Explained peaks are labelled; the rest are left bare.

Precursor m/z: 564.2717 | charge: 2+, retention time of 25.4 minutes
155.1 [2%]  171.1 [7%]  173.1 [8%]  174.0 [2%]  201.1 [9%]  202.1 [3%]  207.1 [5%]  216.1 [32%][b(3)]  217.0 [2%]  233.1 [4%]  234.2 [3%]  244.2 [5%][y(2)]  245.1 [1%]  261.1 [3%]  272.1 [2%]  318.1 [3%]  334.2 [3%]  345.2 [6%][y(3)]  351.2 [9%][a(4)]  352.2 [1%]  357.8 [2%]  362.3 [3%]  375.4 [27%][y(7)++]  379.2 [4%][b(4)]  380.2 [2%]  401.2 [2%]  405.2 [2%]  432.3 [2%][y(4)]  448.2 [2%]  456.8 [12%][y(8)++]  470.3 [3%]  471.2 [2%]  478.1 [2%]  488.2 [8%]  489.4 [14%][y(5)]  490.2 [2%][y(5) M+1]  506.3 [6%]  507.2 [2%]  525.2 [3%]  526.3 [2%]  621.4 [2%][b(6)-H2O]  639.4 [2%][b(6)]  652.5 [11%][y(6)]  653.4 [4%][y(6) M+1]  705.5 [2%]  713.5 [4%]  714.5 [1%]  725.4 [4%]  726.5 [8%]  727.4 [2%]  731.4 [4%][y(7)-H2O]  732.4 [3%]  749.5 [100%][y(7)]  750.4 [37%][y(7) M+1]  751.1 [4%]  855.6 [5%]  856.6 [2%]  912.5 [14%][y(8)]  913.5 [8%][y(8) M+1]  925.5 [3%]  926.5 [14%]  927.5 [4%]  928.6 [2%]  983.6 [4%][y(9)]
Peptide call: SGAYPYGSTPK
Probability: 99%
Modified residues: none | Molecular formula: C51H74N12O17 | Monoisotopic mass: 1126.5295 Da | Cleavages seen: 8 of 10 | Residues whose order the peaks leave open: S1-G2, P10-K11

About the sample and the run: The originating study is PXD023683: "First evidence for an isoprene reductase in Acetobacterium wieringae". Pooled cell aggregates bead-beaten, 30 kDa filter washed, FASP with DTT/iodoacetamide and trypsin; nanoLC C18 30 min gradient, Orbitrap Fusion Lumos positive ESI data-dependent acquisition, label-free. The sample: organism: enrichment culture (Acetobacterium wieringae and Comamonas sp.); material: cells; medium: H2/bicarbonate minimal medium; treatment: isoprene; time: 10 days. Cleavage enzyme: trypsin. MS2 spectra: HCD, acquired on Orbitrap Fusion Lumos. MS2 resolution: low (0.5 m/z tolerance).